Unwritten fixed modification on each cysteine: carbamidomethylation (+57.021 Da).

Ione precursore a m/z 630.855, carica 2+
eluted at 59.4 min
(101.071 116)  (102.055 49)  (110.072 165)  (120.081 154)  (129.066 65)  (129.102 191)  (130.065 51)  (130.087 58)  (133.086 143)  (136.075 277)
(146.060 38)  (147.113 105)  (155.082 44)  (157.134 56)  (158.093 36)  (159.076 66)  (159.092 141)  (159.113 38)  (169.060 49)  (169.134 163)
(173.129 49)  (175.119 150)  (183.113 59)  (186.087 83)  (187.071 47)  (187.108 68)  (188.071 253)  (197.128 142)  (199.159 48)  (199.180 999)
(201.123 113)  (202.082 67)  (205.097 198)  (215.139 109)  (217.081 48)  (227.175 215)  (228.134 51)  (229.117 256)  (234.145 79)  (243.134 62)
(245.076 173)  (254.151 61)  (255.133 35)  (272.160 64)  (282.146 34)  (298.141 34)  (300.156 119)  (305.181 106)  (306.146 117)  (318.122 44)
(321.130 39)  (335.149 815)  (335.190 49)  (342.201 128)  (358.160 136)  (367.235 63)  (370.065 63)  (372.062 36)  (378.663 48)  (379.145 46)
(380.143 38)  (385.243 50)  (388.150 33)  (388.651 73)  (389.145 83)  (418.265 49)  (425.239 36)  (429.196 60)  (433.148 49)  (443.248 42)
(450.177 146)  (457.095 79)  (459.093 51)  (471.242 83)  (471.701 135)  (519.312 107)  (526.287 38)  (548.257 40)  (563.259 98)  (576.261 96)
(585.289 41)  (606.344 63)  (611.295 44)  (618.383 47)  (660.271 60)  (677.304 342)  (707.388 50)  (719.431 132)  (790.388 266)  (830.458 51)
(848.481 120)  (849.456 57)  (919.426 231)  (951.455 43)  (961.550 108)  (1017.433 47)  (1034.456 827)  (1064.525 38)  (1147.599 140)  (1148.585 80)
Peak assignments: 147.113: y1 +K; 234.145: y2 +S; 305.181: y3 +A; 418.265: y4 +I; 519.312: y5 +T; 618.383: y6 +V; 719.431: y7 +T; 848.481: y8 +E; 961.550: y9 +L; 229.117: b2 +IN[Deamidated]; 300.156: b3 +A; 129.102: y1-H2O; 130.087: y1-NH3; 830.458: y8-H2O; 282.146: b3-H2O; 201.123: a2; 272.160: a3; 102.055: imm E
Best hit: IN[Deamidated]ALETVTIASK [0.90]
Modified residues: deamidation on N2 | Molecular formula: C55H97N13O20 | Theoretical neutral mass: 1259.6973 Da | Intensity explained: 16%

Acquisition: Proteins were cut into peptides with trypsin. Instrument = Q Exactive HF; fragmentation = HCD.